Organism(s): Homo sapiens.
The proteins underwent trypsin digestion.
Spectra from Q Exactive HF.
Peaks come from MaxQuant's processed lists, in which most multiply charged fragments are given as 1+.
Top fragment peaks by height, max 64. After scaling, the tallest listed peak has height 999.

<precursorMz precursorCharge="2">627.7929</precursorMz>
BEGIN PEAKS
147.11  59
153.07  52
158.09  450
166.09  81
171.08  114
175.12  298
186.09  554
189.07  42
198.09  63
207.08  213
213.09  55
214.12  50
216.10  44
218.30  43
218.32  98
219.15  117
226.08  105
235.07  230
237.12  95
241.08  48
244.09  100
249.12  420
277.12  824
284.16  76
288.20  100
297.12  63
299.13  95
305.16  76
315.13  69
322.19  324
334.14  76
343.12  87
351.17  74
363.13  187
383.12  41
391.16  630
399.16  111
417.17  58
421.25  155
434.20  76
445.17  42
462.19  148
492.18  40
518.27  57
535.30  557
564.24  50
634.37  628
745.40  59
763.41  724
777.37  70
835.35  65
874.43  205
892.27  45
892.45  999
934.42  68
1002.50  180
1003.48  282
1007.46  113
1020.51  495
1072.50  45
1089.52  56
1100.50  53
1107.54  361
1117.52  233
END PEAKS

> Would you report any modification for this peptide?
Yes. Modification entry: oxidation on M1.

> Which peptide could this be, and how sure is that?
* M[+15.9949]SQEEVNVFR - near certain, 99%

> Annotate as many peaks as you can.
y7 = 892.45, y6 = 763.41, y5 = 634.37, y4 = 535.30, y8 = 1020.51, y1-NH3 = 158.09, y9 = 1107.54, y2 = 322.19, y1 = 175.12, y8-NH3 = 1003.48, b2 = 235.07, a2 = 207.08, b3 = 363.13, y8-H2O = 1002.50, y3 = 421.25, b2-CH4SO = 171.08, b3-CH4SO = 299.13, y2-NH3 = 305.16, int. SQ-H2O = 198.09, y6-H2O = 745.40, y4-NH3 = 518.27, y9-H2O = 1089.52, int. VN = 214.12, int. SQ = 216.10, b4 = 492.18